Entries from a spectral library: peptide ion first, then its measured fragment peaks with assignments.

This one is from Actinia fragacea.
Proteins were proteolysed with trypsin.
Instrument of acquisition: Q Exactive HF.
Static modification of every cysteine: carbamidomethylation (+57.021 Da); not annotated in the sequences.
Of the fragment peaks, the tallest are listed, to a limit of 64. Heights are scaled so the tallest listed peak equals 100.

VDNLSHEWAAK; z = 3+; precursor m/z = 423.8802
• 101.071 → 6
• 102.055 → 9 immonium E
• 102.091 → 14
• 110.071 → 61 immonium H
• 120.080 → 57
• 129.065 → 7
• 129.102 → 78 y1-H2O
• 130.065 → 6
• 130.086 → 59 y1-NH3
• 131.081 → 6
• 136.075 → 26
• 143.117 → 100
• 145.060 → 6
• 147.112 → 69 y1
• 159.076 → 10
• 159.091 → 9 immonium W
• 169.096 → 10
• 171.112 → 18
• 175.118 → 12
• 187.107 → 17 a2
• 195.087 → 10
• 198.086 → 6
• 200.138 → 14 y2-H2O
• 210.794 → 14
• 215.101 → 8 b2
• 218.149 → 13 y2
• 227.102 → 14
• 230.076 → 33
• 244.165 → 7
• 262.149 → 17
• 267.108 → 9
• 270.191 → 7
• 284.171 → 6
• 289.186 → 8 y3
• 294.180 → 27
• 322.186 → 9
• 354.139 → 7 int(SHE)
• 360.654 → 7
• 371.187 → 9 y6++
• 381.222 → 11
• 383.678 → 9
• 391.232 → 11
• 405.211 → 7
• 414.704 → 8 y7++
• 417.260 → 6
• 418.261 → 7
• 471.243 → 10 y8++
• 475.263 → 14 y4
• 476.235 → 7
• 485.249 → 9
• 508.895 → 6
• 520.276 → 16
• 546.302 → 6
• 577.266 → 7 y10-NH3++
• 585.776 → 13 y10++
• 586.295 → 15 y5-H2O
• 604.305 → 13 y5
• 611.255 → 8
• 662.343 → 9
• 683.303 → 8
• 710.324 → 7
• 720.290 → 12
• 741.362 → 14 y6
• 828.395 → 25 y7
How sure: firm, 99%

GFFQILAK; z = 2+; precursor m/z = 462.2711
• 101.071 → 2 immonium Q
• 103.054 → 1
• 110.071 → 1
• 120.081 → 100 immonium F
• 129.102 → 9 y1-H2O
• 130.086 → 6 y1-NH3
• 136.076 → 1
• 147.112 → 11 y1
• 157.133 → 3 int(LA-CO)
• 165.102 → 6
• 166.086 → 1
• 175.119 → 2
• 177.102 → 81 a2
• 185.128 → 10 int(LA)
• 199.180 → 1 int(IL-CO)
• 200.139 → 3 y2-H2O
• 201.123 → 2 y2-NH3
• 205.097 → 11 b2
• 214.154 → 3 int(QI-CO)
• 218.149 → 16 y2
• 227.175 → 3 int(IL)
• 242.150 → 4 int(QI)
• 246.181 → 1
• 259.107 → 2
• 267.148 → 2 int(FF-CO)
• 276.134 → 27 int(FQ)
• 279.170 → 6
• 295.143 → 1 int(FF)
• 298.212 → 3 int(ILA)
• 299.171 → 2
• 331.233 → 15 y3
• 337.223 → 1
• 338.207 → 2
• 347.170 → 2
• 352.164 → 2 b3
• 355.233 → 2 int(QIL)
• 359.027 → 4
• 360.225 → 3 y6++
• 372.191 → 1
• 389.217 → 15 int(FQI)
• 389.244 → 1
• 415.235 → 1
• 418.185 → 3
• 426.270 → 2 int(QILA)
• 429.089 → 1
• 444.316 → 15 y4
• 460.255 → 3
• 474.306 → 1
• 502.302 → 3 int(FQIL)
• 516.313 → 1
• 528.317 → 1
• 544.344 → 4
• 554.365 → 3
• 555.347 → 8 y5-NH3
• 572.375 → 12 y5
• 657.426 → 1
• 719.443 → 31 y6
How sure: firm, 99%

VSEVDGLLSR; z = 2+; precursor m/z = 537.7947
• 101.071 → 20
• 102.055 → 57 immonium E
• 110.071 → 65
• 120.081 → 93
• 129.102 → 67
• 130.050 → 14
• 130.086 → 29
• 133.043 → 16
• 136.076 → 49
• 141.066 → 15
• 141.102 → 14
• 143.118 → 14
• 147.076 → 17
• 147.113 → 58
• 159.076 → 92
• 159.113 → 34 a2
• 169.097 → 41 b2-H2O
• 171.112 → 74
• 173.128 → 17
• 175.119 → 35 y1
• 183.112 → 15
• 185.092 → 18
• 186.123 → 46
• 187.071 → 63
• 187.107 → 37 b2
• 189.086 → 19
• 199.071 → 13
• 199.107 → 34
• 199.180 → 39
• 201.123 → 36
• 212.103 → 47
• 214.118 → 19
• 217.082 → 41
• 233.164 → 14
• 240.097 → 25
• 260.196 → 18
• 262.150 → 13 y2
• 298.139 → 43 b3-H2O
• 316.113 → 21
• 316.148 → 23 b3
• 325.186 → 30
• 361.244 → 23
• 375.234 → 26 y3
• 413.202 → 15
• 424.254 → 14
• 432.281 → 38
• 438.717 → 27
• 464.231 → 16
• 531.349 → 50
• 545.340 → 84 y5
• 630.416 → 47
• 650.315 → 14
• 660.366 → 100 y6
• 741.447 → 15
• 758.477 → 23
• 759.430 → 75 y7
• 777.413 → 13
• 779.374 → 23
• 847.446 → 15
• 862.466 → 14
• 876.426 → 60
• 888.475 → 55 y8
• 921.402 → 17
• 975.509 → 83 y9
How sure: firm, 99%